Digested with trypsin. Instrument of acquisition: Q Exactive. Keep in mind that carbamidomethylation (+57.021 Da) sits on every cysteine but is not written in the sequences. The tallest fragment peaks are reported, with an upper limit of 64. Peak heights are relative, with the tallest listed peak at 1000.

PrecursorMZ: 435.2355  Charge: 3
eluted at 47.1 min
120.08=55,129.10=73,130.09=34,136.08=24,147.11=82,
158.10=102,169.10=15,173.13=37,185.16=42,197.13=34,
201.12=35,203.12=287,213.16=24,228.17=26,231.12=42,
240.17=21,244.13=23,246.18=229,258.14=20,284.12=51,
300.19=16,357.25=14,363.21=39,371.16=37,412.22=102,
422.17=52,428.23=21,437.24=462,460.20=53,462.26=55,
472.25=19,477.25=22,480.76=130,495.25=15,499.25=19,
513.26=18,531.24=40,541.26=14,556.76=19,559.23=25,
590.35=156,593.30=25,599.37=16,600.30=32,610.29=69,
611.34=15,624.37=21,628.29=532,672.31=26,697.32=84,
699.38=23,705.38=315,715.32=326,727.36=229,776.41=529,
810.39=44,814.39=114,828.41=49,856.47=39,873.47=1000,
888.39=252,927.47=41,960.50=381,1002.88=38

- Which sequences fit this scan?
  MVLSPADKTN[Deamidated]VK
Confidence in the match: 99%

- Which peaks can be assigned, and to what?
  129.10: y1-18, 130.09: y1-17, 147.11: y1, 169.10: internal PA, 173.13: internal LS-28, 185.16: internal VL-28, 201.12: internal LS, 203.12: a2, 213.16: internal VL, 228.17: y2-18, 231.12: b2, 244.13: internal DK, 246.18: y2, 284.12: internal PAD, 300.19: internal VLS, 371.16: internal SPAD, 412.22: internal PADK, 428.23: y8-18^2, 437.24: y8^2, 460.20: internal DKTN[Deamidated], 462.26: y4, 472.25: b9^2, 480.76: y9^2, 513.26: internal PADKT, 590.35: y5, 628.29: internal PADKTN[Deamidated], 705.38: y6, 776.41: y7, 873.47: y8, 960.50: y9

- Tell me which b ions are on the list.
  b2 and b9.

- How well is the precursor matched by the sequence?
  Theory gives m/z 435.2357; the error is then -0.5 ppm.